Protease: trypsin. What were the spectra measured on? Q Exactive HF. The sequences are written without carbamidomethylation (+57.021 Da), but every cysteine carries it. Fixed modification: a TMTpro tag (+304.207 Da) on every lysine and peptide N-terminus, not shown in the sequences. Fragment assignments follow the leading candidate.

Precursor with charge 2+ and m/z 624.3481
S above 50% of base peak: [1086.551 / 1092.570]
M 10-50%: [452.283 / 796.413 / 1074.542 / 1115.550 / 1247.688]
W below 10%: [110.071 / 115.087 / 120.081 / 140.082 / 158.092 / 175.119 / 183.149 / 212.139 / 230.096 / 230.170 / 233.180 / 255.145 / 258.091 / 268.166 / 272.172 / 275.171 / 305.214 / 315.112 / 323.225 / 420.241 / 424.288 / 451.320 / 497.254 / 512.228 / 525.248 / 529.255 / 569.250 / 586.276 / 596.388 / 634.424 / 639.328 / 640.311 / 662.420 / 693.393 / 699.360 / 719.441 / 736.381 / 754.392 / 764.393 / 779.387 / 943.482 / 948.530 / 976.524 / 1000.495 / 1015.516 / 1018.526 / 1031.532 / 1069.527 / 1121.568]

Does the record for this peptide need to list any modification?
No reportable modification.

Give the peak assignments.
- 175.119: y1 +R
- 272.172: y2 +P
- 529.255: y4 +PC
- 586.276: y5 +G
- 699.360: y6 +L
- 796.413: y7 +P
- 452.283: b1 +F
- 662.420: b3 +PL
- 719.441: b4 +G
- 976.524: b6 +PC
- 158.092: y1-NH3
- 255.145: y2-NH3
- 512.228: y4-NH3
- 569.250: y5-NH3
- 779.387: y7-NH3
- 424.288: a1
- 634.424: a3
- 948.530: a6
- 1247.688: p
- 268.166: int. PLG
- 315.112: int. GPC
- 525.248: int. PLGPC
- 120.081: immonium F
- 305.214: whole tag

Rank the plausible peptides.
FPLGPCPR
How sure: 99%
Other candidates: n/a

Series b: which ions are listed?
b1, b3, b4 and b6.

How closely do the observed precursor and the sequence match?
Error 0.0 ppm vs. calculated m/z 624.3481.

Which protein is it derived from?
Lysosomal acid phosphatase (Acp2, P20611), residues 154 to 161.

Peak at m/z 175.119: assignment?
Peak m/z 175.119 -> y1: the last residue (R), charge 1+.